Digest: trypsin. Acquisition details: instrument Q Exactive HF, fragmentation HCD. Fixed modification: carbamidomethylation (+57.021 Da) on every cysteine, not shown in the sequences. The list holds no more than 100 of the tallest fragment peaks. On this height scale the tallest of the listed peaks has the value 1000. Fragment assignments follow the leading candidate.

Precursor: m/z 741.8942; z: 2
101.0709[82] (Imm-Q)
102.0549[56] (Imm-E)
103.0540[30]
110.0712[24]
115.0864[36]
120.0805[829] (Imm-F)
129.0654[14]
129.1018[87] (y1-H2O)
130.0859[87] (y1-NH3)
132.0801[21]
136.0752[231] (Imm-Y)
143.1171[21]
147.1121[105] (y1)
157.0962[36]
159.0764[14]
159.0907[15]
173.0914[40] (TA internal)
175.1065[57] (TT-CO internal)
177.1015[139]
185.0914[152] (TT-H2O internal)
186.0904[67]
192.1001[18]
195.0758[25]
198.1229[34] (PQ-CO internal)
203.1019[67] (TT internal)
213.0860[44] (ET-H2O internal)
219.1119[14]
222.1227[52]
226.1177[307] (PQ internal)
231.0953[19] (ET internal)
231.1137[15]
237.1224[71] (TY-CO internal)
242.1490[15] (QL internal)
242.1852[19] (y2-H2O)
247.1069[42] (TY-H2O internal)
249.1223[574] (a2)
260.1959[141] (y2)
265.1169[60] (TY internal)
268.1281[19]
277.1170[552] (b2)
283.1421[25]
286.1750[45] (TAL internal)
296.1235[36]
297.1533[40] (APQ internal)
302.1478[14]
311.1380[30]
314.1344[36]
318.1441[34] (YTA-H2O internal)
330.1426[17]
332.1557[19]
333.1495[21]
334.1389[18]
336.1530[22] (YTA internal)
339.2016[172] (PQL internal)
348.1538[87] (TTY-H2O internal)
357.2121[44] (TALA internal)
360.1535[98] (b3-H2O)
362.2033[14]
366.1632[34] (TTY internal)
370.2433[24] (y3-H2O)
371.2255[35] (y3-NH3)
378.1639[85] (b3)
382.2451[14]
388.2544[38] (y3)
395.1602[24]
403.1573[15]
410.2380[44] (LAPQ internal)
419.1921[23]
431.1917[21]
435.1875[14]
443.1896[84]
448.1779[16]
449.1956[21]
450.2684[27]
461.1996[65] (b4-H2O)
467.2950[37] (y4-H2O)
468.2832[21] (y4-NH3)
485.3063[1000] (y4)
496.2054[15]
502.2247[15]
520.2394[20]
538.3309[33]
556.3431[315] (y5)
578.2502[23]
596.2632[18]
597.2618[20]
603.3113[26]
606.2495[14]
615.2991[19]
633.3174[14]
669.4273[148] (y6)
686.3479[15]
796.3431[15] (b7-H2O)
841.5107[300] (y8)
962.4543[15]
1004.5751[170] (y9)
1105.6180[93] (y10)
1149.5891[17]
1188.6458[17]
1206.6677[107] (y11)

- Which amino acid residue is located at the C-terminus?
  That is lysine (K).

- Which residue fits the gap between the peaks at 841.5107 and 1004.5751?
  The residue matching the gap of 163.0644 is tyrosine (Y), residue mass 163.0633.

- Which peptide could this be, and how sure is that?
  FETTYTALAPQLK, almost certain